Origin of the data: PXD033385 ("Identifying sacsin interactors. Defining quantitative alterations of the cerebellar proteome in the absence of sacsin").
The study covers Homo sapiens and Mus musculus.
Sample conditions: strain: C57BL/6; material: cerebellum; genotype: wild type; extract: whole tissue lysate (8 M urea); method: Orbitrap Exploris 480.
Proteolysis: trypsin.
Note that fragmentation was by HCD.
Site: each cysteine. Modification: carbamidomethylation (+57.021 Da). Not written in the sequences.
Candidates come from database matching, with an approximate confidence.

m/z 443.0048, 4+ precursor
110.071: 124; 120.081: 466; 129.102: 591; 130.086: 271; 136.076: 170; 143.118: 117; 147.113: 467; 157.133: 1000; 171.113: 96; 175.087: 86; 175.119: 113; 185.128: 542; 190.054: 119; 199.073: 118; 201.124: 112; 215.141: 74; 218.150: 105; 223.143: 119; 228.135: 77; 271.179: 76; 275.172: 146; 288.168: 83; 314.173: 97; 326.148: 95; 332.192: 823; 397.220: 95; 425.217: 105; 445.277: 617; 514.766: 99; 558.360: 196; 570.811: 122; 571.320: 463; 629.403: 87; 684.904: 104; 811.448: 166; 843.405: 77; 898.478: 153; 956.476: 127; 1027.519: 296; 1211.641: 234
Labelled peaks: a2+ at 157.133; y4+ at 332.192; y5+ at 445.277; y1-H2O+ at 129.102; b2+ at 185.128; y1+ at 147.113; imm(F) at 120.081; b9+ at 1027.519; y1-NH3+ at 130.086; b11+ at 1211.641; y6+ at 558.360; y3+ at 275.172; b10++ at 570.811; y5++ at 223.143; internal LG-CO at 143.118; y2-NH3+ at 201.124; y2+ at 218.150; y13++ at 684.904; b3+ at 314.173; internal LG at 171.113; y7+ at 629.403; internal LGG at 228.135
Ranked matches:
1) ALESPERPFLAILGGAK 99%
Chemical formula: C81H133N21O23
Matched intensity: 74%
Bonds covered: 11 of 16
Neutral mass: 1767.990 Da